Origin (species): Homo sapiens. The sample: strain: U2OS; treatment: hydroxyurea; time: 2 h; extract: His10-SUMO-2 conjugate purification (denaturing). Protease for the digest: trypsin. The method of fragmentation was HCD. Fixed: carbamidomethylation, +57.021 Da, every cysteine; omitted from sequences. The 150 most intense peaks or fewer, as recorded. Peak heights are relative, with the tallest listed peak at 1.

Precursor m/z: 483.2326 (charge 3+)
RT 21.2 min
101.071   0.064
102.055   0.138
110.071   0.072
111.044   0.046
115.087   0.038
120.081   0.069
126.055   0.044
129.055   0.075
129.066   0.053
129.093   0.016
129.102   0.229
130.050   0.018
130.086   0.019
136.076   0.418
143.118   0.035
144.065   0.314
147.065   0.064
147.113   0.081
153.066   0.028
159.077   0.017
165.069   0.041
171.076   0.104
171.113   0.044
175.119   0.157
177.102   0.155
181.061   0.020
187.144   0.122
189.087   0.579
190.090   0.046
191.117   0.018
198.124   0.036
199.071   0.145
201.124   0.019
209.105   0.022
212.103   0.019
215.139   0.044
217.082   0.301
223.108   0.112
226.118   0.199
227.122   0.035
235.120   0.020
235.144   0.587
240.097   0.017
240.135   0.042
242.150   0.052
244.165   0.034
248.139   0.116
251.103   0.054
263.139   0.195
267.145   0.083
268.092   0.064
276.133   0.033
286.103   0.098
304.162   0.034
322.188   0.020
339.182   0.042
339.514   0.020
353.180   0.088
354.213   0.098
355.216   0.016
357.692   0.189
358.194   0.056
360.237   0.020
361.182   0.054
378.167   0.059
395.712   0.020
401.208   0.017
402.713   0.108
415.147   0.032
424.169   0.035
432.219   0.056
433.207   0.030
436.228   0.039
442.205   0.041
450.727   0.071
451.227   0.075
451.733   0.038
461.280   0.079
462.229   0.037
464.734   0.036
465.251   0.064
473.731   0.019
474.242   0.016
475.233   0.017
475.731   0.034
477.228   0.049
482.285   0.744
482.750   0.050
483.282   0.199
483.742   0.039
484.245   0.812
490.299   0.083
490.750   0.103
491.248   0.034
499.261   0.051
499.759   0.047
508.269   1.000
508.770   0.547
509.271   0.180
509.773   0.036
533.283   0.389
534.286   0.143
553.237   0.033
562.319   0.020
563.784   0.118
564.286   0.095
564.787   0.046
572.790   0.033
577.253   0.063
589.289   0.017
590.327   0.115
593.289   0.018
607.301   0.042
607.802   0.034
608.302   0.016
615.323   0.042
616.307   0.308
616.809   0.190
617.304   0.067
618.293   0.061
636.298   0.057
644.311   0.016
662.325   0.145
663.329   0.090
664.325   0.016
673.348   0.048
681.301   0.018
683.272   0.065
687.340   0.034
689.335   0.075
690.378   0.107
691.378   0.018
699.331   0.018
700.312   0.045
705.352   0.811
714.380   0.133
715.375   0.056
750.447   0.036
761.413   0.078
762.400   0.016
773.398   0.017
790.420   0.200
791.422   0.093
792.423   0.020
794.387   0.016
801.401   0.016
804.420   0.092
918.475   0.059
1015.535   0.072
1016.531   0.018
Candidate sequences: {"DTSEPQKEPNFR": "99%"}
PTMs: none
Precursor mass error: +1.4 ppm
Matched intensity: 40%
Bonds covered: 10 of 11
Protein match: Zinc finger protein 462 (ZNF462, Q96JM2)
Residues: 764-775
Protein's organism: Homo sapiens
Peak labels:
  101.071 imm. Q
  102.055 imm. E
  120.081 imm. F
  175.119 y1
  189.087 a2
  190.090 a2 isotope
  199.071 b2-H2O
  217.082 b2
  267.145 y4 2+
  286.103 b3-H2O
  322.188 y2
  354.213 internal PQK
  355.216 internal PQK isotope
  395.712 y6 2+
  415.147 b4-H2O
  436.228 y3
  451.227 y7-NH3 2+
  451.733 y7-NH3 2+ isotope
  477.228 parent-H2O 3+
  499.261 y8-H2O 2+
  499.759 y8-H2O 2+ isotope
  508.269 y8 2+
  508.770 y8 2+ isotope
  509.271 y8 2+ 2nd isotope
  509.773 y8 2+ 3rd isotope
  533.283 y4
  534.286 y4 isotope
  563.784 y9-H2O 2+
  564.286 y9-H2O 2+ isotope
  564.787 y9-H2O 2+ 2nd isotope
  572.790 y9 2+
  607.301 y10-H2O 2+
  607.802 y10-H2O 2+ isotope
  608.302 y10-H2O 2+ 2nd isotope
  616.307 y10 2+
  616.809 y10 2+ isotope
  644.311 y5-H2O
  662.325 y5
  663.329 y5 isotope
  773.398 y6-NH3
  790.420 y6
  791.422 y6 isotope
  792.423 y6 2nd isotope
  918.475 y7
  1015.535 y8
  1016.531 y8 isotope